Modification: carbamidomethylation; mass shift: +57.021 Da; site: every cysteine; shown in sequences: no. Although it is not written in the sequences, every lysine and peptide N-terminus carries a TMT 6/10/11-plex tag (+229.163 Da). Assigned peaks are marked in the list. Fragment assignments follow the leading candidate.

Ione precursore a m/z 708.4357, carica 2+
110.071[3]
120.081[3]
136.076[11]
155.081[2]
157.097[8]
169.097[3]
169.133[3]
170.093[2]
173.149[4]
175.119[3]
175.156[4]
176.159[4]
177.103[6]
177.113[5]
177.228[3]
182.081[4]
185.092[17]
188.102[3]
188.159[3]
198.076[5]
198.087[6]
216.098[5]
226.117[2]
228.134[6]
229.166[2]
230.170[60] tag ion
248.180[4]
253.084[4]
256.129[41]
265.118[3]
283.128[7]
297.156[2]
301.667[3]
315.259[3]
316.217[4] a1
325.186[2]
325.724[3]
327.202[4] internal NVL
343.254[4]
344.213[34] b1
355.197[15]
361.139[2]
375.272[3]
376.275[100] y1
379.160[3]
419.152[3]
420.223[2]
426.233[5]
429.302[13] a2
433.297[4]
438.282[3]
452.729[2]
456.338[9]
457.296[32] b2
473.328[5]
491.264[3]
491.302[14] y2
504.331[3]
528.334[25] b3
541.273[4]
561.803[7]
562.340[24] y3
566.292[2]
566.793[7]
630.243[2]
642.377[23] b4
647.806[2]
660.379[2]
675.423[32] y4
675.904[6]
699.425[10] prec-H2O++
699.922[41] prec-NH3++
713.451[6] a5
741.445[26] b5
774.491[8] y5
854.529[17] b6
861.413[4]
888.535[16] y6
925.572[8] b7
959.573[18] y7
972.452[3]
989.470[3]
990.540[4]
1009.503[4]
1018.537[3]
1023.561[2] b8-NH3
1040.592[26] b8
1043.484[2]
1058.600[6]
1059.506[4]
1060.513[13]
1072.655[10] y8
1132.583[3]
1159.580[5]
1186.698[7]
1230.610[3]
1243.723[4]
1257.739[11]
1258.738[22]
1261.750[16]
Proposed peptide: NLANVLADK
Est. probability: 99%
Modified residues: only the fixed ones | Calculated mass: 1414.8550 Da | Precursor mass error: +1.3 ppm | Matched intensity: 58% | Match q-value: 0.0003 | Protein: ParB/Sulfiredoxin domain-containing protein (E8L03_15305, A0ABX6NI30) | Position in protein: 285-293

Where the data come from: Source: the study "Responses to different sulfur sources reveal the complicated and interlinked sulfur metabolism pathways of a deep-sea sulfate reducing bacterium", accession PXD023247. Source organism: Oceanidesulfovibrio marinus. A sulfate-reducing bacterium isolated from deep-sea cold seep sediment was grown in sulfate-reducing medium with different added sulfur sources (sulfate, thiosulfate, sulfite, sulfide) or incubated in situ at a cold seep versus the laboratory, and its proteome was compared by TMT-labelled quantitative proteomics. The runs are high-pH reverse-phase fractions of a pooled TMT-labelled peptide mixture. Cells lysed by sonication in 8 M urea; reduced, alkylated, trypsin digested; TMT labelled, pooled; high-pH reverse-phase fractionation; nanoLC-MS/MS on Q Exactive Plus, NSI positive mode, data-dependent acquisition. Experimental condition: run type: fraction series; strain: CS1; material: cells. Protease: trypsin. The instrument was Q Exactive Plus, and the fragmentation method was HCD.